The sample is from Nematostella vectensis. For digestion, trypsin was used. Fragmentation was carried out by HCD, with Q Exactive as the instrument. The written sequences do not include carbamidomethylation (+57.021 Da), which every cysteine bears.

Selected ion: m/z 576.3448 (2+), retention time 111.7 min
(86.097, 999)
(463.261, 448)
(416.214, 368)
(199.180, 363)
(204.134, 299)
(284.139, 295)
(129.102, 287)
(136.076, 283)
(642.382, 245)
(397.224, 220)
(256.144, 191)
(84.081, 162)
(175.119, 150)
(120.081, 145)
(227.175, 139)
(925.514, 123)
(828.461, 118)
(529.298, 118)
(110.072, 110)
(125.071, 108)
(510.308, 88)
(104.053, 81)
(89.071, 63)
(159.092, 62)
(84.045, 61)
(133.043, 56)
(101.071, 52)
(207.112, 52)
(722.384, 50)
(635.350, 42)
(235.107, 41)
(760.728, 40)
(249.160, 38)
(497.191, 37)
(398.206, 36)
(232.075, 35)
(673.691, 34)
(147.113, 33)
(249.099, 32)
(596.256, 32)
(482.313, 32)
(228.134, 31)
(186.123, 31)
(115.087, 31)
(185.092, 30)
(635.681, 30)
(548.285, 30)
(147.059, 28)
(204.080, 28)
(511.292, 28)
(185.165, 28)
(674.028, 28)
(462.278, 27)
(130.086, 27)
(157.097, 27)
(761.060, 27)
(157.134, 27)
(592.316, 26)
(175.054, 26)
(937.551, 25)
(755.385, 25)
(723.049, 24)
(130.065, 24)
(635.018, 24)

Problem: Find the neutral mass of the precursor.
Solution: That works out to 1150.675 Da: (m/z − 1.00728) × 2.

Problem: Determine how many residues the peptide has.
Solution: Residues: 10.

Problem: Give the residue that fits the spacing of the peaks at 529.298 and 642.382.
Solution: A residue mass of 113.084, that of leucine or isoleucine (L/I), matches the observed gap of 113.084.

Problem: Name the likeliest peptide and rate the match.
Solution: ILPWLLPDGK (secure, 99%)

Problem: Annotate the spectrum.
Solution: 86.097 imm L/I | 463.261 y8^2 | 416.214 y4 | 199.180 a2 | 204.134 y2 | 284.139 int(PW) | 129.102 y1-H2O | 642.382 y6 | 397.224 int(LPW) | 256.144 y5-H2O^2 | 84.081 imm K-NH3 | 227.175 b2 | 925.514 y8 | 828.461 y7 | 529.298 y5 | 510.308 b4 | 159.092 imm W | 722.384 int(PWLLPD) | 398.206 y4-H2O | 147.113 y1 | 482.313 a4 | 186.123 y2-H2O | 511.292 y5-H2O | 130.086 y1-NH3